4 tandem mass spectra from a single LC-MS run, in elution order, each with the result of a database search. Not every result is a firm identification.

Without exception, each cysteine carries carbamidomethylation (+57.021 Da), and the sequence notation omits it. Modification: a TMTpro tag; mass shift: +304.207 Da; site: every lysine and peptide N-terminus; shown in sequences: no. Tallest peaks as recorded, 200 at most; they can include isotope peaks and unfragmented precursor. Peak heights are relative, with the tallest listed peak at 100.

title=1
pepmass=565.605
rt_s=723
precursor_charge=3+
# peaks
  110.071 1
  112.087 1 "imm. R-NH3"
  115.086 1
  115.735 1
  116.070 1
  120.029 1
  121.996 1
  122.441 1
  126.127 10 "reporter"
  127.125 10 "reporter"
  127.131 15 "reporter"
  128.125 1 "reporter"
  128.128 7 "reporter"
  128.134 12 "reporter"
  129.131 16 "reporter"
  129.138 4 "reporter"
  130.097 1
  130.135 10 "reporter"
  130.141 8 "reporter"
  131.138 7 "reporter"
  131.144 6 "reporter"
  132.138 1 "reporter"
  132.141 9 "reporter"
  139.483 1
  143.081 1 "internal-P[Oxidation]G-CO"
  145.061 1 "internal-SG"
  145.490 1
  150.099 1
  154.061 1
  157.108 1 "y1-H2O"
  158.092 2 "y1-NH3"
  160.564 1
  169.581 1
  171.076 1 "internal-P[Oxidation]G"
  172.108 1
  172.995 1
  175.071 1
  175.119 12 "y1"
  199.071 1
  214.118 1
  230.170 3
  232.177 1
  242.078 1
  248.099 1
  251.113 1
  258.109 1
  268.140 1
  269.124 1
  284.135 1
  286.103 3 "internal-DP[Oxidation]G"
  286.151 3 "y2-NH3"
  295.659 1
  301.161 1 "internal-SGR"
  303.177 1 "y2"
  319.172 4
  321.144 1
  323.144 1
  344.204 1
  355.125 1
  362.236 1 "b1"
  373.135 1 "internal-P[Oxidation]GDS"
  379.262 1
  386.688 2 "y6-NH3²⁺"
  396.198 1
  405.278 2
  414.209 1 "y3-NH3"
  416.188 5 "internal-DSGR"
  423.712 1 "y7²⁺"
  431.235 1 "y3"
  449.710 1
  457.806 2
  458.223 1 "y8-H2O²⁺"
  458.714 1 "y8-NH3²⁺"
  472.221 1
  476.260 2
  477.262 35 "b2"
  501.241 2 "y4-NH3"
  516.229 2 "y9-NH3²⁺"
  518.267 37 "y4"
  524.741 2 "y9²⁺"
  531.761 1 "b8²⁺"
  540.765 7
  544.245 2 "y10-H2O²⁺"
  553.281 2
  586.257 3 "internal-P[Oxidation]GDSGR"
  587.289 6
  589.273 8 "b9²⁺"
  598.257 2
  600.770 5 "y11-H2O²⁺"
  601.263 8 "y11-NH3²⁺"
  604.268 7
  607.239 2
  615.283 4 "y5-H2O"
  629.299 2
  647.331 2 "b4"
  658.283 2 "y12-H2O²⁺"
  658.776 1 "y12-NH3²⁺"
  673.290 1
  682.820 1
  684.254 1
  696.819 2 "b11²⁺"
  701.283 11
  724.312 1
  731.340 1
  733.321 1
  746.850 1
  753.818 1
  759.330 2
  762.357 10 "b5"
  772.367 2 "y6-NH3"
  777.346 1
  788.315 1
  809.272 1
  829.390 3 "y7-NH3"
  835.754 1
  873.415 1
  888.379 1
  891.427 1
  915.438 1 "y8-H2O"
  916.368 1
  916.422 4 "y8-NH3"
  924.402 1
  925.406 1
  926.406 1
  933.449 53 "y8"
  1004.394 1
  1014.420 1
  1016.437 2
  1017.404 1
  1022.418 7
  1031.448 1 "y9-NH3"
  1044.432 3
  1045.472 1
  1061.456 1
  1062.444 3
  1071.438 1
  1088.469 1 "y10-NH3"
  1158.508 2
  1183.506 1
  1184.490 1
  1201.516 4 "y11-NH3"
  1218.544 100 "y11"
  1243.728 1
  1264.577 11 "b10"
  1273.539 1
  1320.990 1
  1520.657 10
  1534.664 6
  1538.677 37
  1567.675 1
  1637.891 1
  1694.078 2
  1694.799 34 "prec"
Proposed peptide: GDP[Oxidation]GDSGRDSQQR
ID confidence: leaning

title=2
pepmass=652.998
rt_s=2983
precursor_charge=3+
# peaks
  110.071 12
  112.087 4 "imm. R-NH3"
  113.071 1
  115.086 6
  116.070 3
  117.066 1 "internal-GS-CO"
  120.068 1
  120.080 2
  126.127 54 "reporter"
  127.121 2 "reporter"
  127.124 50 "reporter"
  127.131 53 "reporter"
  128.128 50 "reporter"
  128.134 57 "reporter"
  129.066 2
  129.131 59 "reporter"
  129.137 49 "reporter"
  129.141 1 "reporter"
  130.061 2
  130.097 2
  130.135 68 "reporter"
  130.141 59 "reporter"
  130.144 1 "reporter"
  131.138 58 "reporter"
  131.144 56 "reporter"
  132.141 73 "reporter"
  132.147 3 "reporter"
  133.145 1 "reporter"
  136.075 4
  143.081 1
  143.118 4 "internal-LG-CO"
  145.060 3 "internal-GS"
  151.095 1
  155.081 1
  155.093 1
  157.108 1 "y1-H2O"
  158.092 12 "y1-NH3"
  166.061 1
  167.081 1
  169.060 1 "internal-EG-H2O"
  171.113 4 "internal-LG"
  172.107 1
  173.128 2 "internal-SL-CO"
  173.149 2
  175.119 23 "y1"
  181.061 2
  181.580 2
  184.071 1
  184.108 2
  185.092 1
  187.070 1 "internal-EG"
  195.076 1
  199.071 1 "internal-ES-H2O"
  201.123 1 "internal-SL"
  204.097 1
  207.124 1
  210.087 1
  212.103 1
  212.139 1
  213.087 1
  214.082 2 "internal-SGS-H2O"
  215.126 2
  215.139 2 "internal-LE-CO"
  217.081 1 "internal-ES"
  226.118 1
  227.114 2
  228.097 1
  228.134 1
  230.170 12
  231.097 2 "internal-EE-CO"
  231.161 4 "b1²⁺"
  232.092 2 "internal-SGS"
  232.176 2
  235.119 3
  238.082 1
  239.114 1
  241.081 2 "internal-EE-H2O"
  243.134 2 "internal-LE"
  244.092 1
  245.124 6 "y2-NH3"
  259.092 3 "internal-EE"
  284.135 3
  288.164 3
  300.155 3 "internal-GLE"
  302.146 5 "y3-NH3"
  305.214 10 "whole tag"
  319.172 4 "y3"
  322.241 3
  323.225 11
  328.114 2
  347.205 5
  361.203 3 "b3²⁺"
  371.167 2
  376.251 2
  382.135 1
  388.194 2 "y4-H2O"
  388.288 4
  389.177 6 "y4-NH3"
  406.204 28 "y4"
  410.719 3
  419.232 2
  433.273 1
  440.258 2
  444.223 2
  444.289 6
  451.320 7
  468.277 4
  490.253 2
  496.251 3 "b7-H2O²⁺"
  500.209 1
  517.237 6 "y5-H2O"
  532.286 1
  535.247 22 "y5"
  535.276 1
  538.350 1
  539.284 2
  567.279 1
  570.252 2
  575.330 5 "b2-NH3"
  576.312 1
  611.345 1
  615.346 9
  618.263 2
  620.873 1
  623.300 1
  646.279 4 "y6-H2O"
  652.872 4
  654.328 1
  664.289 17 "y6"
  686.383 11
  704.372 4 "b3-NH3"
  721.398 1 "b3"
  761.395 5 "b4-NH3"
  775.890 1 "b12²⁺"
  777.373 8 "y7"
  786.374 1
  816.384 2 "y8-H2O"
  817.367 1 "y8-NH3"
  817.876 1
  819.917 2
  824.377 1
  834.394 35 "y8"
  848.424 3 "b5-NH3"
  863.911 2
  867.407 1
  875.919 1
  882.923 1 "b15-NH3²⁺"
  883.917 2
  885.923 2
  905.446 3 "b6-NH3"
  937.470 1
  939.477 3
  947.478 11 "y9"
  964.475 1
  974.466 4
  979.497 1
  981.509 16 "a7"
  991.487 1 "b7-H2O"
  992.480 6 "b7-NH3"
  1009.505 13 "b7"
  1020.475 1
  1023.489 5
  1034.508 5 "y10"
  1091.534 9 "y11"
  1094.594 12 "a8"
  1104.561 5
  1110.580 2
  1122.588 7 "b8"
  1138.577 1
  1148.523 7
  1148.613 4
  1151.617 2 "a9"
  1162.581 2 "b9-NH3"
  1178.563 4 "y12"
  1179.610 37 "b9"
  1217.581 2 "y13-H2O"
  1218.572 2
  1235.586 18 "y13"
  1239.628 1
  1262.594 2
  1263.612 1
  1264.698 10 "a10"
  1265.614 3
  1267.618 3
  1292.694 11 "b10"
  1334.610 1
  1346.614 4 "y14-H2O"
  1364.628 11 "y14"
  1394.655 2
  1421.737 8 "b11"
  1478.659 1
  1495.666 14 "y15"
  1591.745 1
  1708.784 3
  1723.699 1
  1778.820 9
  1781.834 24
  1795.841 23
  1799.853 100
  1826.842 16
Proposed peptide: RMEGSGSLGLEESGSR at M+1
ID confidence: confident
Chemical formula: C72[13C]7H135N23[15N]2O30S
Theoretical neutral mass: 1954.9703 Da
From protein: Nuclear inhibitor of protein phosphatase 1 (Ppp1r8, Q8R3G1)
Position in protein: 237-252
Order taken from the database: G14-S15

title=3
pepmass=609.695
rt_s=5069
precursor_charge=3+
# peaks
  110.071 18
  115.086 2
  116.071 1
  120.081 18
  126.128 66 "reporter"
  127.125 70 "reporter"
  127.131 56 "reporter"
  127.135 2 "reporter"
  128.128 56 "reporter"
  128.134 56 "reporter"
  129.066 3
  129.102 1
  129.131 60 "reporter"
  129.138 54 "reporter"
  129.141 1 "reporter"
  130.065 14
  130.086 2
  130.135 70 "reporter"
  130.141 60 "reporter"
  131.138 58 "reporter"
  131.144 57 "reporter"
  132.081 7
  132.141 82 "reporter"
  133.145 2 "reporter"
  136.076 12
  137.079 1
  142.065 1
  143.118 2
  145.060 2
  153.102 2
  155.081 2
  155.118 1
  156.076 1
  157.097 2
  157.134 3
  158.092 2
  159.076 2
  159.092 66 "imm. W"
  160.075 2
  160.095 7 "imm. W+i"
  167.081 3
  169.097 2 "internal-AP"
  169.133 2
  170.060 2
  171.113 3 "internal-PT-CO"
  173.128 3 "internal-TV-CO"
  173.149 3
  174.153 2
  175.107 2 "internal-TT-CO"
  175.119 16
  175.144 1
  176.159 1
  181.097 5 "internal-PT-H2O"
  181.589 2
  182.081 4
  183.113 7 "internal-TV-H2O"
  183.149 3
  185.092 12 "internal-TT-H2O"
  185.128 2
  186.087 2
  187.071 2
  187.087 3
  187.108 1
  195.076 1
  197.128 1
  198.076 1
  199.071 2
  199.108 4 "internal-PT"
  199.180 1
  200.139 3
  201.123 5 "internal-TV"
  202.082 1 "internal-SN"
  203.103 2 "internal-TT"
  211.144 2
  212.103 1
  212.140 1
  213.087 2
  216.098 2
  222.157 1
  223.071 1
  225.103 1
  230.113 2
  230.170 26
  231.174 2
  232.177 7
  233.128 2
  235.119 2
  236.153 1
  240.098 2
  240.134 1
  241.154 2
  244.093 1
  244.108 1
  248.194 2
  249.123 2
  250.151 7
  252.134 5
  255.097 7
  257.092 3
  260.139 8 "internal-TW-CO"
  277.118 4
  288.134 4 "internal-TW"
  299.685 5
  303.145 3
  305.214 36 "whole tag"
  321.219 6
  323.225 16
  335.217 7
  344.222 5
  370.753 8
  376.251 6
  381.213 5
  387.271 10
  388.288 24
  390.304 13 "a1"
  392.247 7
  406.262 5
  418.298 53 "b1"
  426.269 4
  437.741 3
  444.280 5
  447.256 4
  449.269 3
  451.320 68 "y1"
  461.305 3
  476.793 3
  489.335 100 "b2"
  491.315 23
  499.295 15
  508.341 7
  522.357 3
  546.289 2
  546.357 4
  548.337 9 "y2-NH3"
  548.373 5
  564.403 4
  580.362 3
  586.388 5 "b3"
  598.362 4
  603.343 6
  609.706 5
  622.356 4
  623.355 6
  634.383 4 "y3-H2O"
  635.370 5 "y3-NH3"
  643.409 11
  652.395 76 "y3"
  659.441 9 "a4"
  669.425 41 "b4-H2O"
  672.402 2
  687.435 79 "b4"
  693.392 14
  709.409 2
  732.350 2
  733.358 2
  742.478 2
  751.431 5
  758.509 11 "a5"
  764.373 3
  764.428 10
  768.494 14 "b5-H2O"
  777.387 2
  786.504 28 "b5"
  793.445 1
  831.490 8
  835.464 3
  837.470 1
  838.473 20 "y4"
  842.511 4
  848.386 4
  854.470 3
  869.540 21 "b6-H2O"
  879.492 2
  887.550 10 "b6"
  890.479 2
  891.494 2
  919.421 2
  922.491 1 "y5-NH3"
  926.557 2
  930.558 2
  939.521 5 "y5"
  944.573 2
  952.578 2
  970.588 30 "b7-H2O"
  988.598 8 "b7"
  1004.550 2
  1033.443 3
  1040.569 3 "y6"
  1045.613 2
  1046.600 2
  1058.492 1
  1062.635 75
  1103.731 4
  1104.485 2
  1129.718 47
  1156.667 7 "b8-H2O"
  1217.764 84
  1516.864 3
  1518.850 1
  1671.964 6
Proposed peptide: IAPTVTTWSNK at M+1
ID confidence: confident
Chemical formula: C71[13C]14H138N16[15N]4O23
Theoretical neutral mass: 1825.0595 Da
From protein: Protein transport protein Sec31A (Sec31a, S4R2A9)
Position in protein: 537-547
Order taken from the database: S9-N10

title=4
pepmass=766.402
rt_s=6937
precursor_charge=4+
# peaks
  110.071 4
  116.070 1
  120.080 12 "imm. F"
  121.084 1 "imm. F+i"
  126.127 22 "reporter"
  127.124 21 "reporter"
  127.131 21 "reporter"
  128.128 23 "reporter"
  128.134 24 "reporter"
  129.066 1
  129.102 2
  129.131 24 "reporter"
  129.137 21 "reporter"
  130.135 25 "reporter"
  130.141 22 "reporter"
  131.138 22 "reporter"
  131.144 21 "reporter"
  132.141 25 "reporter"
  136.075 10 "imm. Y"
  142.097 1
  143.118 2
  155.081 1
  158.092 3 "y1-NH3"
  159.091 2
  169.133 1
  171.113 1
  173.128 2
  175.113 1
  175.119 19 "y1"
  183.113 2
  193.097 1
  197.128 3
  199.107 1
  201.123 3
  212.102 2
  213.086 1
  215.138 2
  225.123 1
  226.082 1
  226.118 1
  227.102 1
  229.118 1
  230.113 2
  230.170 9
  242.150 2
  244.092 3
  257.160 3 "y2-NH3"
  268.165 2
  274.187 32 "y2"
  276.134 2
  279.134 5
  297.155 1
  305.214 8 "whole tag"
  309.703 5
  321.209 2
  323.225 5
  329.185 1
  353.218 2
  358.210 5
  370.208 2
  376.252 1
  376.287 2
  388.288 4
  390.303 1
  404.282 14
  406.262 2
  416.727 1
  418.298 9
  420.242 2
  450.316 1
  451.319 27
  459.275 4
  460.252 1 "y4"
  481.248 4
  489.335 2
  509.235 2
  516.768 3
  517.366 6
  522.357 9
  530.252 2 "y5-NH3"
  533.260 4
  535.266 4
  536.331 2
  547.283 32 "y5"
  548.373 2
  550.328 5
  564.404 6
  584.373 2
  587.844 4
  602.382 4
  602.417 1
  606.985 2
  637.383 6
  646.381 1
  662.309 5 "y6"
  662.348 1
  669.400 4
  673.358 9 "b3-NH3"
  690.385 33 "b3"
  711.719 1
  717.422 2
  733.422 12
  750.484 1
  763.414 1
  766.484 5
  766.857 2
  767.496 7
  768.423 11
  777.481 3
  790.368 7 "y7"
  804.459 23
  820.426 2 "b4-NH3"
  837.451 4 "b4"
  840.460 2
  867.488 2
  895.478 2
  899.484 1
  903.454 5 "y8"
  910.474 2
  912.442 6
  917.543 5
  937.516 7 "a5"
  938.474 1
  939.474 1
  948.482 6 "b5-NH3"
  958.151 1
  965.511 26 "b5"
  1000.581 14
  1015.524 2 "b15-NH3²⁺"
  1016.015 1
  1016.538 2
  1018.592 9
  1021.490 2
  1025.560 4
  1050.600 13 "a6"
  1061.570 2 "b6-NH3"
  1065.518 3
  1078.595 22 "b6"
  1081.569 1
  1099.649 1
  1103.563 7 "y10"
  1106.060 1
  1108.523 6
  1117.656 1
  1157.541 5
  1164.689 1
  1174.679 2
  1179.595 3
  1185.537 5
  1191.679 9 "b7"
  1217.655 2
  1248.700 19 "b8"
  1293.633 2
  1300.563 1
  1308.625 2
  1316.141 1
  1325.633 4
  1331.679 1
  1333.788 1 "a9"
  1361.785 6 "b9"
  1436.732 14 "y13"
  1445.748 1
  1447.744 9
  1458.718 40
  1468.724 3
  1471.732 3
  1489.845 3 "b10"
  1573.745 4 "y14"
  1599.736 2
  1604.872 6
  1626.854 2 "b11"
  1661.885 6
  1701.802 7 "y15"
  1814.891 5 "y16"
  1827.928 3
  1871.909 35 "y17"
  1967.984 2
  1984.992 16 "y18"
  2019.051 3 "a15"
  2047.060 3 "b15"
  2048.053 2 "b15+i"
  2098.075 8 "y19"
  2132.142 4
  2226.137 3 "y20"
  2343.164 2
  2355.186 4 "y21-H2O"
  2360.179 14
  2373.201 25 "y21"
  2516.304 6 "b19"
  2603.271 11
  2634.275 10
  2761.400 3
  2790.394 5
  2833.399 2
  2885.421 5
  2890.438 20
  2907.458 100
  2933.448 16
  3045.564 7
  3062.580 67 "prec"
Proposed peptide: RNDFQLIGIQDGYLSLLQDSGEVR + a sodium ion in place of a proton (+21.982 Da) (site open)
ID confidence: fairly confident
From protein: Eukaryotic translation initiation factor 5A-1 (Eif5a, P63242)
Position in protein: 86-109

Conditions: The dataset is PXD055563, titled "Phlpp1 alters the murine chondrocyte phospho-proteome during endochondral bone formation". organism=Mus musculus. The sample: material: chondrocytes; extract: total protein (unenriched); fraction: 06. Proteins were cut into peptides with trypsin. Which instrument? Orbitrap Fusion Lumos.